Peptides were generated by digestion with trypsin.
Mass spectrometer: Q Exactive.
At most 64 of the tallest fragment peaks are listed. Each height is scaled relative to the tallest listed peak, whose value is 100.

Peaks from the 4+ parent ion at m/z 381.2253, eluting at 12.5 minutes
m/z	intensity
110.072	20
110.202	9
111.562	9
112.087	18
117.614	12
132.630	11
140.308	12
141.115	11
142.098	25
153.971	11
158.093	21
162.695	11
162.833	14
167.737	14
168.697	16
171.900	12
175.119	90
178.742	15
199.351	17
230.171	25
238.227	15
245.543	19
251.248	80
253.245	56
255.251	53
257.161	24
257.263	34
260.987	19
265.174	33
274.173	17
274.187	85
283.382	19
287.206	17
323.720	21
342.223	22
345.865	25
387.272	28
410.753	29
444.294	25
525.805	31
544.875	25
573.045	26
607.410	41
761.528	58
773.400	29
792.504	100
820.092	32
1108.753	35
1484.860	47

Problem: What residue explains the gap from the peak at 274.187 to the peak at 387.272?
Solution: The match is leucine or isoleucine (L/I): gap 113.085, residue mass 113.084.

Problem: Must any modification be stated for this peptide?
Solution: Yes, it has a TMT 6/10/11-plex tag on the N-terminus.

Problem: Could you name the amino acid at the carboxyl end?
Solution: Arginine, symbol R.

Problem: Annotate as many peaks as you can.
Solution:
mz,ion
175.119,y_1 +R
274.187,y_2 +V
387.272,y_3 +I
444.294,y_4 +G
342.223,b_4^2
410.753,b_5^2 +H
274.173,b_5^3
158.093,y_1-17
257.161,y_2-17
110.072,immonium H
112.087,immonium R-17
230.171,tag ion

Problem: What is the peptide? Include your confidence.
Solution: (+229.16)-VTRPHGNSGIVR
Confidence in the match: firm
Other possibilities: none found